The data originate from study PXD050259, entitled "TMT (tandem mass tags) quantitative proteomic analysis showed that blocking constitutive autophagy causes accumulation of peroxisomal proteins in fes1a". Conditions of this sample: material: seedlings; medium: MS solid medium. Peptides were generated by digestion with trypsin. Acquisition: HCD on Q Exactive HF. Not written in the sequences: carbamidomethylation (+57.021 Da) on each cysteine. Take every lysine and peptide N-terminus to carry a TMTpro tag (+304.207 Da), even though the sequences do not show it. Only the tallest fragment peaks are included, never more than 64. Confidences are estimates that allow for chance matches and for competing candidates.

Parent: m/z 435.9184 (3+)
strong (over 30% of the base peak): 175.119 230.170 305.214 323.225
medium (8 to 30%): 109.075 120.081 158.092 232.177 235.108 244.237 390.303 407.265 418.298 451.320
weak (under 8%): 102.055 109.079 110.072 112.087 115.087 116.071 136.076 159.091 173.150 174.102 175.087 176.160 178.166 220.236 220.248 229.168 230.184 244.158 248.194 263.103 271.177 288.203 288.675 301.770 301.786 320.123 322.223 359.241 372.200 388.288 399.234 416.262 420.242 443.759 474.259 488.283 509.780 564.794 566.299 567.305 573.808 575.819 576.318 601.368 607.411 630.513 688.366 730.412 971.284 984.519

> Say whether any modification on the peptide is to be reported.
No, none to report.

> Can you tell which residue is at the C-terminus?
R (arginine).

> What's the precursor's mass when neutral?
Computed: 1304.733 Da. Method: (m/z − 1.00728) × 3.

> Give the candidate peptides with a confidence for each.
DRELEALR
Posterior probability: 99%

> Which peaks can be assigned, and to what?
102.06 → immonium E
112.09 → immonium R-NH3
158.09 → y1-NH3
175.12 → y1
271.18 → y2-NH3
288.20 → y2
288.68 → b2++
305.21 → cleaved tag
359.24 → y3
420.24 → b1
443.76 → y7++
474.26 → b5++
488.28 → y4
509.78 → b6++
601.37 → y5
688.37 → b3-NH3
730.41 → y6

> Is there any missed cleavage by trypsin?
The enzyme failed to cut after R2, giving a count of 1.

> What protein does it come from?
Elongation factor (AXX17_At1g40440, A0A178WMQ1), residues 49 to 56 (shared; other genes: 4).

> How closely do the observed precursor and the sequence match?
The theoretical value, m/z 435.9197, yields a relative error of -3.0 ppm.